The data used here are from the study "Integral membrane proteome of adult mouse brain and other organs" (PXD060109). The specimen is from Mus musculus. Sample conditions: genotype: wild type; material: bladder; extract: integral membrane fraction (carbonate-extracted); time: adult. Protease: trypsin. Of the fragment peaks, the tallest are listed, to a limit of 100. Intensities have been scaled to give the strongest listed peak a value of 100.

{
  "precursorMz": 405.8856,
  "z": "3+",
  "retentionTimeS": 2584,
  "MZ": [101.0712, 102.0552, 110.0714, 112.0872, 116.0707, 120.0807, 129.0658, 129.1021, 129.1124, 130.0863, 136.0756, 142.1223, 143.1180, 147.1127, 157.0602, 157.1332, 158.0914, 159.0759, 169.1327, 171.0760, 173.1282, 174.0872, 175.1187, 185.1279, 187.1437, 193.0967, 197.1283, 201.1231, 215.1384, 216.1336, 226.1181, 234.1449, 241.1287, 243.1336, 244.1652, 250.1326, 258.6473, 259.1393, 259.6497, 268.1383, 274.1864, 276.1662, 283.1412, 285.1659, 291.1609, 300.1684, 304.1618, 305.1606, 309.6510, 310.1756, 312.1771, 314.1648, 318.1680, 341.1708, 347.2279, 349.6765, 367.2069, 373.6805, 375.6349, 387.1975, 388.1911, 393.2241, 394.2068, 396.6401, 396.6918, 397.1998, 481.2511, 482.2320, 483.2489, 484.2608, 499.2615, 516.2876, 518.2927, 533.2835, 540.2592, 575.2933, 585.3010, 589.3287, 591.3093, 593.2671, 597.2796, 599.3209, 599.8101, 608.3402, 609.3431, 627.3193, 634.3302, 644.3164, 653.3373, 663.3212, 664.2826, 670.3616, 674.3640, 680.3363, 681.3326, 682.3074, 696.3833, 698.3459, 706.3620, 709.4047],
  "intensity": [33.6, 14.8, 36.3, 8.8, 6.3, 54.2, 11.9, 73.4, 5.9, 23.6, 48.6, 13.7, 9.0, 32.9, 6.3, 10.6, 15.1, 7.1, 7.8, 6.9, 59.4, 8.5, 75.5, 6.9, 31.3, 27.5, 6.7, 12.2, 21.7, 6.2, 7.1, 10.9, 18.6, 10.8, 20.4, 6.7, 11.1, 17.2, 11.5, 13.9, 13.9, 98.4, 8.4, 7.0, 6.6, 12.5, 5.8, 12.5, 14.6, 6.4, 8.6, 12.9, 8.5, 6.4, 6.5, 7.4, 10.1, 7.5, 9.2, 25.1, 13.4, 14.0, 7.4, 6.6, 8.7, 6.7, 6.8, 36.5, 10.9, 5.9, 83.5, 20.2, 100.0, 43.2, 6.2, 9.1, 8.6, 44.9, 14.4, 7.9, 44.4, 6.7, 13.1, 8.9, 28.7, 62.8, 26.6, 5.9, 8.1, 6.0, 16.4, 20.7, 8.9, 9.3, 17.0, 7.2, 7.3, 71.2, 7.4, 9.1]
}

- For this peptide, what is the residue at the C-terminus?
  Arginine, written R.

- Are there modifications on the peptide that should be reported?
  Negative.

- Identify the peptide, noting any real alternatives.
  1. QRVDQALETR (confidence 0.99)

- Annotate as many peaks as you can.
  175.12 y1 | 276.17 y2 | 518.29 y4 | 259.65 y4^2+ | 589.33 y5 | 285.17 b2 | 499.26 b4 | 250.13 b4^2+ | 627.32 b5 | 314.16 b5^2+ | 158.09 y1-17 | 259.14 y2-17 | 387.20 y3-18 | 268.14 b2-17 | 367.21 b3-17 | 481.25 b4-18 | 482.23 b4-17 | 241.13 b4-18^2+ | 305.16 b5-18^2+ | 681.33 b6-17 | 341.17 b6-17^2+ | 101.07 a1 | 599.32 a5 | 157.13 int. AL-28 | 185.13 int. AL | 215.14 int. LE-28 | 243.13 int. LE | 102.06 E immonium | 112.09 R-17 immonium | 129.11 R immonium

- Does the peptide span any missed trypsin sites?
  1; cleavage was missed after R2.

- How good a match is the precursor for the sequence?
  A theoretical m/z of 405.8862 puts the error at -1.5 ppm.

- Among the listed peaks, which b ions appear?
  b2, b4 and b5.